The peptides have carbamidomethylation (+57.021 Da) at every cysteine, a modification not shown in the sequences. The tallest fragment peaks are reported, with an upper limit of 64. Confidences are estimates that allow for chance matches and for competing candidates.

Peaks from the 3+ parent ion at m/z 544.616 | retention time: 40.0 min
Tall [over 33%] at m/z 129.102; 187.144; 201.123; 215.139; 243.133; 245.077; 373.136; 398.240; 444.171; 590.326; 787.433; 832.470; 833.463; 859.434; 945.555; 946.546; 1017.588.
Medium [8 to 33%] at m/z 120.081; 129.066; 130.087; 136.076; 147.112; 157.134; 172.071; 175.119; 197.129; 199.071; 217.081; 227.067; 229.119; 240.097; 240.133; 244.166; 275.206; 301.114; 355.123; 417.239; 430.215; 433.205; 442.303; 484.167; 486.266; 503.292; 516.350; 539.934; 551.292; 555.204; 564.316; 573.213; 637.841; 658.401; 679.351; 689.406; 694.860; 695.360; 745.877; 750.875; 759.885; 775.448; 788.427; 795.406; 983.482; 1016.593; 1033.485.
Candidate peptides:
1) IEDEQ[Deamidated]ALGMQLQKK: good
Theoretical neutral mass: 1630.8236 Da
Bond coverage: 10 of 13
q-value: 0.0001
Order not fixed by the main ion series: E4-Q5, M9-Q10, L11-Q12
Assigned peaks:
129.102,y1-18
130.087,y1-17
147.112,y1
215.139,a2
243.133,b2
275.206,y2
430.215,int LGMQ
516.350,y4
637.841,y11(2+)
695.360,y12(2+)
750.875,y13-18(2+)
759.885,y13(2+)
775.448,y6
832.470,y7
945.555,y8
1016.593,y9
1017.588,y9+i

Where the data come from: Source organism: Mus musculus. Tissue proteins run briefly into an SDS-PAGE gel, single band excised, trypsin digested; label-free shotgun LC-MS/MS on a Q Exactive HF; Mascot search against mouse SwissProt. The proteins underwent trypsin digestion. Spectra were recorded on Q Exactive HF using HCD fragmentation.